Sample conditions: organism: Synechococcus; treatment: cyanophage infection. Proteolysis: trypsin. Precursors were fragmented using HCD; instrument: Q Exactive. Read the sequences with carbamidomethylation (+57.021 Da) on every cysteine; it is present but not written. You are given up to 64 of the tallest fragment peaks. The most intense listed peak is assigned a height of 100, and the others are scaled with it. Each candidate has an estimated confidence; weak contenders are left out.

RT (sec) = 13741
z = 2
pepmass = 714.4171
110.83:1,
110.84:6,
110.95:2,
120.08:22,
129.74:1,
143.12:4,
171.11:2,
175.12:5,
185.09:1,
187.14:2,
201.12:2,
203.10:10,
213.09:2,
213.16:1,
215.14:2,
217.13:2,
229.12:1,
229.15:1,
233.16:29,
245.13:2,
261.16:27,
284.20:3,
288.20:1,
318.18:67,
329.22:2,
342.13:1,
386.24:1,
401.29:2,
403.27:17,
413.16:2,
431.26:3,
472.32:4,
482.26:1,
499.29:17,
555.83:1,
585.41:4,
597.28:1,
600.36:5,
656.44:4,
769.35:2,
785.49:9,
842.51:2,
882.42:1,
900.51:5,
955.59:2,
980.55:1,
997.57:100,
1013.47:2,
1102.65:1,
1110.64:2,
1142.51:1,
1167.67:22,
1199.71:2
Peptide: FLGLPDEALALLR (very strong)
Formula: C67H110N16O18
Error: +0.9 ppm
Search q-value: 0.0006
Neutral mass: 1426.820 Da
Stretches of unproven order: F1-L2
Annotated peaks: 175.12 -> y1 | 288.20 -> y2 | 401.29 -> y3 | 472.32 -> y4 | 585.41 -> y5 | 656.44 -> y6 | 785.49 -> y7 | 900.51 -> y8 | 997.57 -> y9 | 499.29 -> y9 2+ | 1110.64 -> y10 | 555.83 -> y10 2+ | 1167.67 -> y11 | 261.16 -> b2 | 318.18 -> b3 | 431.26 -> b4 | 980.55 -> y9-NH3 | 233.16 -> a2 | 403.27 -> a4 | 143.12 -> int(LG-CO) | 171.11 -> int(LG) | 185.09 -> int(PD-CO) | 213.09 -> int(PD) | 284.20 -> int(LGL) | 342.13 -> int(PDE) | 413.16 -> int(PDEA) | 597.28 -> int(PDEALA) | 120.08 -> immonium F